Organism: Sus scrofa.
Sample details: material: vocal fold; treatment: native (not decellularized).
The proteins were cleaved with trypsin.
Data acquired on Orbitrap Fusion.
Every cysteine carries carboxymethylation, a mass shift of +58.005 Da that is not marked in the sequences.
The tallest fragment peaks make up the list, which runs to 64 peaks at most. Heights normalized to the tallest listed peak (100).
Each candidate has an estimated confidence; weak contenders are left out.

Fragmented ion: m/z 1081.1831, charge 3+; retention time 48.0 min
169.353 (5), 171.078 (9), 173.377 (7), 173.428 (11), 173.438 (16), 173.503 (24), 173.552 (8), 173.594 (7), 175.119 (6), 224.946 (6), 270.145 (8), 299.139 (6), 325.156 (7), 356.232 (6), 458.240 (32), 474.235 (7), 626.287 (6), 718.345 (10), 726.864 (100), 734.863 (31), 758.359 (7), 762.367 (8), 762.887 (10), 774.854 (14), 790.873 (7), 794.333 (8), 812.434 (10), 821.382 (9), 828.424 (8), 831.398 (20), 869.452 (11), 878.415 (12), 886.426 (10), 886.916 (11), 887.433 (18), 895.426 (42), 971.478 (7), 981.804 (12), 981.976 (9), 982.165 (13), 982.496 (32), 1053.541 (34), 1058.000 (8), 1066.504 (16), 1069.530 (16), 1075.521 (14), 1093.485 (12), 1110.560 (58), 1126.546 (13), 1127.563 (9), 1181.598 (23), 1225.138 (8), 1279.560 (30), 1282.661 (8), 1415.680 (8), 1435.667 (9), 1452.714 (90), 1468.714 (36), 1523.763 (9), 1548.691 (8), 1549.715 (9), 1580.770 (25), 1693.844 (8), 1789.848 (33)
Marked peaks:
m/z 175.119: y1
m/z 458.240: y4
m/z 812.434: y8
m/z 869.452: y9
m/z 1053.541: y11
m/z 1110.560: y12
m/z 1181.598: y13
m/z 1282.661: y14
m/z 1452.714: y16
m/z 726.864: y16^2
m/z 1523.763: y17
m/z 762.367: y17^2
m/z 1580.770: y18
m/z 1693.844: y19
m/z 1415.680: y31^2
m/z 171.078: b2
m/z 794.333: b9
m/z 1093.485: b12
m/z 1279.560: b14
m/z 1548.691: b17
m/z 774.854: b17^2
m/z 831.398: b18^2
m/z 1789.848: b20
m/z 895.426: b20^2
m/z 1066.504: b24^2
m/z 1435.667: y16-17
m/z 718.345: y16-17^2
m/z 886.426: b20-18^2
m/z 886.916: b20-17^2
m/z 1058.000: b24-17^2
m/z 1075.521: precursor-17^3
m/z 270.145: int. P(ox)GV
m/z 299.139: int. GAP(ox)G
Best candidate: GP(ox)SGPP(ox)GPDGNKGEP(ox)GVLGAP(ox)GTAGPSGPSGLPGER - 0.15 or GPSGP(ox)P(ox)GPDGNKGEP(ox)GVLGAP(ox)GTAGPSGPSGLPGER - 0.15
The peaks do not settle the modification site.
Measured neutral mass: 3240.527 Da